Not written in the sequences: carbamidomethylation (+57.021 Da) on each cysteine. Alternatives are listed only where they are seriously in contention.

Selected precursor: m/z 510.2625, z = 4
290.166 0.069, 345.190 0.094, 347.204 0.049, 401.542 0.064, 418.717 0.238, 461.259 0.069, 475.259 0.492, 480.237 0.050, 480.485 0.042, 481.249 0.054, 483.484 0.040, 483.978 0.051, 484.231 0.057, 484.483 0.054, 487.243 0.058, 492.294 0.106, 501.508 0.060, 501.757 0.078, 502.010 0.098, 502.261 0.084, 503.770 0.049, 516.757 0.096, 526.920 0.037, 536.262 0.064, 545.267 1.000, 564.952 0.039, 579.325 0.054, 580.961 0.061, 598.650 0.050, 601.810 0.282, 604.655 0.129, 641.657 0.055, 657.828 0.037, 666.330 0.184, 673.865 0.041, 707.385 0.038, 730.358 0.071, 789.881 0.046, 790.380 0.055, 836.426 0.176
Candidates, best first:
1. HLQISQEIGDRN[Deamidated]GELTAR (prob. 80%)
Marked peaks: b_5++ (290.166), b_6-H2O++ (345.190), y_3 (347.204), y_11+++ (401.542), b_7++ (418.717), b_8++ (475.259), y_13+++ (487.243), b_4 (492.294), b_9++ (503.770), y_9++ (516.757), b_14+++ (526.920), y_10-H2O++ (536.262), y_10++ (545.267), b_5 (579.325), y_11++ (601.810), y_12++ (666.330), b_6 (707.385), y_13++ (730.358), b_14++ (789.881), b_14++ 13C (790.380), b_7 (836.426)

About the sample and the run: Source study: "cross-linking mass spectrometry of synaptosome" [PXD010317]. Source species: Mus musculus. Conditions of this sample: run type: fraction series; strain: C57BL/6; material: hippocampus; extract: synaptosome fraction; treatment: DSSO cross-linking; fraction: SCX fraction 19. The sample was digested using trypsin. For these measurements the instrument was LTQ Orbitrap Elite and fragmentation was done by CID.